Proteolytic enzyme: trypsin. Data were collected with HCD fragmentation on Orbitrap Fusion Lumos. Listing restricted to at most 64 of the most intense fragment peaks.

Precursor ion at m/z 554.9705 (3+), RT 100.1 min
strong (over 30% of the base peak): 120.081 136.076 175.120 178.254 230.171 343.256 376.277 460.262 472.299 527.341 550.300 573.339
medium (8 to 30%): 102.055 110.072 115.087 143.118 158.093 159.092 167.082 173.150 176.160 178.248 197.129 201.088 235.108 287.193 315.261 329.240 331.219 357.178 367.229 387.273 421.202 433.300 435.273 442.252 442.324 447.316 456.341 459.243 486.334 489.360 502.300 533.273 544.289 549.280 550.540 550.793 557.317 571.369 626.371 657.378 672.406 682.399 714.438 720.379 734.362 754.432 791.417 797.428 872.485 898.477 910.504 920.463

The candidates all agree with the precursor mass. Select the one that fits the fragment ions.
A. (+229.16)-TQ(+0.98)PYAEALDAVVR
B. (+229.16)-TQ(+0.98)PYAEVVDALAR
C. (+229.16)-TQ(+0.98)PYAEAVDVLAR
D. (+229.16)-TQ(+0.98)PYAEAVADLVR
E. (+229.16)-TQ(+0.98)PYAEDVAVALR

Answer: D
Count of matched b and y ions: 9 for A, 8 for B, 10 for C, 12 for D and 8 for E.

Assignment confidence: near certain
Labelled peaks:
m/z 102.06: imm. E
m/z 136.08: imm. Y
m/z 158.09: y1-NH3
m/z 175.12: y1
m/z 230.17: cleaved tag
m/z 331.22: b1
m/z 357.18: internal-AVAD
m/z 387.27: y3
m/z 442.25: b2-H2O
m/z 460.26: b2
m/z 502.30: y4
m/z 557.32: b3
m/z 573.34: y5
m/z 672.41: y6
m/z 720.38: b4
m/z 791.42: b5
m/z 872.49: y8
m/z 920.46: b6